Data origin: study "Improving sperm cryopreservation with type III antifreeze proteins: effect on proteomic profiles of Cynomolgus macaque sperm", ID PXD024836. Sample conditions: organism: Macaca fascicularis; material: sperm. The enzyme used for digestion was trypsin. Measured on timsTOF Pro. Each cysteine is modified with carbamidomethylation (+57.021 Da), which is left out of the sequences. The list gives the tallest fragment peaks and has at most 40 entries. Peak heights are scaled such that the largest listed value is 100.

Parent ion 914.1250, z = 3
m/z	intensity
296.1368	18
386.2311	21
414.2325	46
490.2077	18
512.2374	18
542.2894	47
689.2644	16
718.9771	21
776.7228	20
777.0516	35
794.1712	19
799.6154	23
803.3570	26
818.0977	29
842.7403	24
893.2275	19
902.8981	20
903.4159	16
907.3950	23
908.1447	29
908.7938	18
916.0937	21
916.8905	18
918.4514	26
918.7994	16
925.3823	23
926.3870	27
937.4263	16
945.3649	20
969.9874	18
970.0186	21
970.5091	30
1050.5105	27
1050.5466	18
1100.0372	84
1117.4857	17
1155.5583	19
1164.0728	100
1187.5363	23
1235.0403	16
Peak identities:
- y7++, 386.2311
- y20++, 1100.0372
- y21++ +Q, 1164.0728
- b4, 414.2325
- b5 +Q, 542.2894
- b7 +TC, 803.3570
- y21-NH3++, 1155.5583
- prec-H2O+++, 908.1447
Best match: ISNVQTCPDESSSTLRPPTTLPALR
Confidence in the match: 0.60
Measured neutral mass: 2739.353 Da